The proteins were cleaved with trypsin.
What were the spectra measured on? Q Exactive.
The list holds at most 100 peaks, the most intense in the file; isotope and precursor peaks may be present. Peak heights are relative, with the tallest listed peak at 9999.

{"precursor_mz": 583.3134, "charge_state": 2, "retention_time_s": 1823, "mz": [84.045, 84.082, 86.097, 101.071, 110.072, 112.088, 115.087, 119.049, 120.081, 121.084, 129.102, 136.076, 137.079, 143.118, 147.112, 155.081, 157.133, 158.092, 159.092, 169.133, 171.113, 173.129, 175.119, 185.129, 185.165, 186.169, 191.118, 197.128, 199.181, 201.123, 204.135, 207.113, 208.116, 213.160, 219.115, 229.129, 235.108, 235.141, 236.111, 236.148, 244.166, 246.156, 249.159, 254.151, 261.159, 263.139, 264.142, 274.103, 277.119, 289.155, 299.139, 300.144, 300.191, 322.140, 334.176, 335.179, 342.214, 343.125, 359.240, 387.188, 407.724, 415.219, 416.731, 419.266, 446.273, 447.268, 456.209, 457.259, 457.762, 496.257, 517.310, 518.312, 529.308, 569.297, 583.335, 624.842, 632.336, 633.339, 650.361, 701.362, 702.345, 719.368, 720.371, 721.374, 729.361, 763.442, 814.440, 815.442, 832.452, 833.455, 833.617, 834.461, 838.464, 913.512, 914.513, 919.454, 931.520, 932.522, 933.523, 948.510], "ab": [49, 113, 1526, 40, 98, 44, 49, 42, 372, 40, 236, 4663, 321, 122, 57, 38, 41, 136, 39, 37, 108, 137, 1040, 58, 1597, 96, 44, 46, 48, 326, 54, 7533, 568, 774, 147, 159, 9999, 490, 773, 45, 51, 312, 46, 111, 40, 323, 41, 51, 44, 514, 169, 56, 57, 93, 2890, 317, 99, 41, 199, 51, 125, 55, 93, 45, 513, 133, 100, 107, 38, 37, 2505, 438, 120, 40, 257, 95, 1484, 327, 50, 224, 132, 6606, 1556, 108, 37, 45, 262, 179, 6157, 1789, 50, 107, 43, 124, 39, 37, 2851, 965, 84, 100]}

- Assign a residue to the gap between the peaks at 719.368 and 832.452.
  Here the gap is 113.084, a match for leucine or isoleucine (L/I) with its residue mass of 113.084.

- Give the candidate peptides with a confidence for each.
  AYVLSDASLAR
P(correct): 99%

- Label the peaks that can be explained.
  86.10 (imm(L/I)) | 112.09 (imm(R-NH3)) | 136.08 (imm(Y)) | 137.08 (imm(Y) 13C) | 157.13 (LA-CO internal) | 158.09 (y1-NH3) | 173.13 (LS-CO internal) | 175.12 (y1) | 185.13 (LA internal) | 185.17 (VL-CO internal) | 186.17 (VL-CO internal 13C) | 201.12 (LS internal) | 207.11 (a2) | 208.12 (a2 13C) | 213.16 (VL internal) | 229.13 (y2-NH3) | 235.11 (b2) | 236.11 (b2 13C) | 246.16 (y2) | 263.14 (YV internal) | 264.14 (YV internal 13C) | 274.10 (SDA internal) | 300.19 (VLS internal) | 334.18 (b3) | 335.18 (b3 13C) | 342.21 (y3-NH3) | 359.24 (y3) | 387.19 (LSDA internal) | 407.72 (y8-H2O++) | 415.22 (VLSD internal) | 416.73 (y8++) | 446.27 (y4) | 457.26 (y9-H2O++) | 457.76 (y9-H2O++ 13C) | 517.31 (y5) | 518.31 (y5 13C) | 632.34 (y6) | 633.34 (y6 13C) | 701.36 (y7-H2O) | 702.35 (b7-H2O) | 719.37 (y7) | 720.37 (y7 13C) | 721.37 (y7 13C2) | 814.44 (y8-H2O) | 815.44 (y8-H2O 13C) | 832.45 (y8) | 833.46 (y8 13C) | 834.46 (y8 13C2) | 913.51 (y9-H2O) | 914.51 (y9-H2O 13C) | 931.52 (y9) | 932.52 (y9 13C) | 933.52 (y9 13C2)